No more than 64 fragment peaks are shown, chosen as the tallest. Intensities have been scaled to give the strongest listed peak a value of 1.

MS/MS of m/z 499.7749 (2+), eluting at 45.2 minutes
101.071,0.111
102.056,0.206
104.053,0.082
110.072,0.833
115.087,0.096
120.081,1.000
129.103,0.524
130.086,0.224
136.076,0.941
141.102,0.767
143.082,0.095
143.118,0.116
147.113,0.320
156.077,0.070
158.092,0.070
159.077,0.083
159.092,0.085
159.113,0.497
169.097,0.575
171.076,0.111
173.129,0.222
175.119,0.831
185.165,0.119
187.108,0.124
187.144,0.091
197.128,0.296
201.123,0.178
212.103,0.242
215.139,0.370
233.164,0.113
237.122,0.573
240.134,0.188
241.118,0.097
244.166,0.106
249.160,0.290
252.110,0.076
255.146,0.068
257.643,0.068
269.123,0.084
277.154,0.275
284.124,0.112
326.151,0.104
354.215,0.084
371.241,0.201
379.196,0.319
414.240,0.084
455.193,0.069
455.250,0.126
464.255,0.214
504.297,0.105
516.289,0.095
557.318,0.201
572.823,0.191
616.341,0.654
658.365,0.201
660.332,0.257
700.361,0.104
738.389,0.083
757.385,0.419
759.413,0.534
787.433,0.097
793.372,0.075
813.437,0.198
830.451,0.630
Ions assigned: 175.119 is y1, 371.241 is y3, 557.318 is y4, 658.365 is y5, 759.413 is y6, 830.451 is y7, 464.255 is y8²⁺, 169.097 is b2, 240.134 is b3, 158.092 is y1-NH3, 354.215 is y3-NH3, 455.250 is y8-H2O²⁺, 141.102 is a2, 159.092 is immonium W
Possible identities:
1. APATTWPVR: 0.99
Formula: C46H71N13O12 | Precursor error: +0.7 ppm | Intensity explained: 29% | Backbone bonds with an ion: 7 of 8 | Source protein: Armadillo repeat-containing X-linked protein 1 (ARMCX1, Q9P291) | Residues: 180-188 | Taxon: Homo sapiens | Order taken from the database: P7-V8

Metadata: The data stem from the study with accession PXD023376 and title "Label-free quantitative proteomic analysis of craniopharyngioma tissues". Source species: Homo sapiens. Sample details: material: tumor tissue; clinical group: papillary craniopharyngioma. Proteins were subjected to digestion with trypsin. Instrument: Q Exactive Plus, HCD.